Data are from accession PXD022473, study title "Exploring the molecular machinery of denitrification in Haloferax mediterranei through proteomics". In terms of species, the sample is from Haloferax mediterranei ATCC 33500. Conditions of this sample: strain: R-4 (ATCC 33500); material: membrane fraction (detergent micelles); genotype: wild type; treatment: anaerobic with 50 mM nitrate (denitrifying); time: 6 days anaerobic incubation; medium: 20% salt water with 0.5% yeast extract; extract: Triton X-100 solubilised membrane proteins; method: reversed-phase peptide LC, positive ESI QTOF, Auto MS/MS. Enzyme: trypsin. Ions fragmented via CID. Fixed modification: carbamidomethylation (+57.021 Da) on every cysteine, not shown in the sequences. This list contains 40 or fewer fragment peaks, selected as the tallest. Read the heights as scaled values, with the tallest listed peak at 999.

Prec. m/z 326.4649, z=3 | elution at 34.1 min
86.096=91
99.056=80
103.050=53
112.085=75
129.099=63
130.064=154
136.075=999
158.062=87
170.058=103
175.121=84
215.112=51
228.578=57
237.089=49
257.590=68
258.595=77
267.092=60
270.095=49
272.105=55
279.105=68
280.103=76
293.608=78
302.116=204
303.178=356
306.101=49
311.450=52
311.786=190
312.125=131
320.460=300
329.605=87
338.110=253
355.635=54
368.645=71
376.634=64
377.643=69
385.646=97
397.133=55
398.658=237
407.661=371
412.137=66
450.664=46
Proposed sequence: YAWTDAGR plus a calcium ion in place of two protons (+37.947 Da), site not determined
Assignment confidence: 0.90
Protein: Copper-containing nitrite reductase (aniA, I3R6L2)
Protein's organism: Haloferax mediterranei
Ion assignments: 136.075 Y immonium | 407.661 y7(2+) | 303.178 y3 | 320.460 parent-H2O(3+) | 398.658 y7-H2O(2+) | 175.121 y1 | 279.105 y5(2+) | 228.578 y4(2+) | 215.112 y2-NH3 | 270.095 y5-H2O(2+)